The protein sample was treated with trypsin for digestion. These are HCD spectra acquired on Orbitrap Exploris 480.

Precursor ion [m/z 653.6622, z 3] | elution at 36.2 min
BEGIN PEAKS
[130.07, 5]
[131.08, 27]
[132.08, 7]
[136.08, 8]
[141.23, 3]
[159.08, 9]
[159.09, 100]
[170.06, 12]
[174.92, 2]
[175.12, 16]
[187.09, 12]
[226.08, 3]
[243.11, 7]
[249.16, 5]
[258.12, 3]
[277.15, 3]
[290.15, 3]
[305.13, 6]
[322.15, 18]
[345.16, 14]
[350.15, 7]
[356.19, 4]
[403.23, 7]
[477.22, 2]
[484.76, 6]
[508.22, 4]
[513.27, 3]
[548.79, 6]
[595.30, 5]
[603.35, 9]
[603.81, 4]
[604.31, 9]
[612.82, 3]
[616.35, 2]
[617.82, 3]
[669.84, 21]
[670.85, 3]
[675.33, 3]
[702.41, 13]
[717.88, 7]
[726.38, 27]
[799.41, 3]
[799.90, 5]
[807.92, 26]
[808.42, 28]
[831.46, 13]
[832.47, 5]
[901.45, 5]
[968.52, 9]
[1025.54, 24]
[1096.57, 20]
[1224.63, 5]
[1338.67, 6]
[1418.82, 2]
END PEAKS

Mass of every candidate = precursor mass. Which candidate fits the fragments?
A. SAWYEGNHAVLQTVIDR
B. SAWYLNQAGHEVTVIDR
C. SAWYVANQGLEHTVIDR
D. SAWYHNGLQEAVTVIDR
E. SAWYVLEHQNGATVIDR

Option B, SAWYLNQAGHEVTVIDR. b and y ion matches: 9 for A, 21 for B, 9 for C, 10 for D and 9 for E.

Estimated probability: 0.99
Peak labels: a2+ = 131.08, imm(Y) = 136.08, b2+ = 159.08, imm(W) = 159.09, y1+ = 175.12, internal NQ = 243.11, internal YL-CO = 249.16, internal AW = 258.12, internal YL = 277.15, y2+ = 290.15, internal WY-CO = 322.15, b3+ = 345.16, internal WY = 350.15, internal LNQ = 356.19, y3+ = 403.23, y8++ = 484.76, b4+ = 508.22, y9++ = 513.27, y10++ = 548.79, y5+ = 603.35, y11-H2O++ = 603.81, y11-NH3++ = 604.31, y11++ = 612.82, y12++ = 669.84, y6+ = 702.41, y13-NH3++ = 717.88, y13++ = 726.38, y14-NH3++ = 799.41, y14++ = 807.92, y14++ iso1 = 808.42, y7+ = 831.46, y8+ = 968.52, y9+ = 1025.54, y10+ = 1096.57, y11+ = 1224.63, y12+ = 1338.67